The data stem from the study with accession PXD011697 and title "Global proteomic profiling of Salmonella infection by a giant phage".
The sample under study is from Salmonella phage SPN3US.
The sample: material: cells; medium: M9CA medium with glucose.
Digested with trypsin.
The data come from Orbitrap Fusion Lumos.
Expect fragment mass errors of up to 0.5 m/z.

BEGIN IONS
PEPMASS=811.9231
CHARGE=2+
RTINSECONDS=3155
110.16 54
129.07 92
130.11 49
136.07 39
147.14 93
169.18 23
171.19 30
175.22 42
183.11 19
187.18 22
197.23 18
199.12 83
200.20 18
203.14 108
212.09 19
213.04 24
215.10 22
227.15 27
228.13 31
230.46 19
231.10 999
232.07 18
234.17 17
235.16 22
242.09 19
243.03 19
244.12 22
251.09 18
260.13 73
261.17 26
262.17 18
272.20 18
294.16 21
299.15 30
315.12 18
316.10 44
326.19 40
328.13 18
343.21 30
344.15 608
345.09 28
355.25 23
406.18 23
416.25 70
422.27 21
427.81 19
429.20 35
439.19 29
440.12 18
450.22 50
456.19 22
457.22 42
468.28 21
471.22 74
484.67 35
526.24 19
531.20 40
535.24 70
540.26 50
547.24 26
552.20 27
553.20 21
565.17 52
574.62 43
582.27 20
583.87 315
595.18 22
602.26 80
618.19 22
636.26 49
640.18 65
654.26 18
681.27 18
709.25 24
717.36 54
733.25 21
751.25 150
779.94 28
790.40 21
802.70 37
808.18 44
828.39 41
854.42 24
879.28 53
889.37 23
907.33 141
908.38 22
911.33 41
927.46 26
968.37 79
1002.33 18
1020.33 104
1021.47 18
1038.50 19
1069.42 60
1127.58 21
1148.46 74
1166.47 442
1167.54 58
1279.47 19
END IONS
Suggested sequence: TEIIPTGGHDADGVLK
Conf.: firm
Mods: none
Elemental formula: C70H115N19O25
Peak labels: 147.14 = y1 | 260.13 = y2 | 416.25 = y4 | 531.20 = y5 | 602.26 = y6 | 717.36 = y7 | 854.42 = y8 | 911.33 = y9 | 456.19 = y9 2+ | 968.37 = y10 | 484.67 = y10 2+ | 1069.42 = y11 | 535.24 = y11 2+ | 1166.47 = y12 | 583.87 = y12 2+ | 231.10 = b2 | 344.15 = b3 | 457.22 = b4 | 129.07 = y1-H2O | 1148.46 = y12-H2O | 213.04 = b2-H2O | 326.19 = b3-H2O | 439.19 = b4-H2O | 751.25 = b8-H2O | 203.14 = a2 | 316.10 = a3 | 429.20 = a4 | 110.16 = imm H | 1167.54 = y12 iso1